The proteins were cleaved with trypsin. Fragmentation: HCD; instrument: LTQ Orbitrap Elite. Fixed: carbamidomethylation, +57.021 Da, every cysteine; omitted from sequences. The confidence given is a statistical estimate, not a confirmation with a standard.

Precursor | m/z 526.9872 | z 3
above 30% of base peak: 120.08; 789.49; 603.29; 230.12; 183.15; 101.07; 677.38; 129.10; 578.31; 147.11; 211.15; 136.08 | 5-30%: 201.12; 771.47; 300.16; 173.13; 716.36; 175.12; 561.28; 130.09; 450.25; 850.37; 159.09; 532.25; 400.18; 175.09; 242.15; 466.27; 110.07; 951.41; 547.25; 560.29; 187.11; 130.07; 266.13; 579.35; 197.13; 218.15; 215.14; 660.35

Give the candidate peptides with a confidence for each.
QHALQVLPILTFAK
How sure: almost certain, 99%

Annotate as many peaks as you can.
101.07 -> a1, 110.07 -> Imm-H, 120.08 -> Imm-F, 129.10 -> y1-H2O, 130.09 -> y1-NH3, 147.11 -> y1, 183.15 -> internal-LP-CO, 197.13 -> internal-LT-H2O, 201.12 -> y2-NH3, 211.15 -> internal-LP, 215.14 -> internal-LT, 218.15 -> y2, 242.15 -> internal-LQ, 266.13 -> b2, 450.25 -> b4, 466.27 -> y4, 560.29 -> b5-H2O, 561.28 -> b5-NH3, 578.31 -> b5, 660.35 -> b6-NH3, 677.38 -> b6, 789.49 -> y7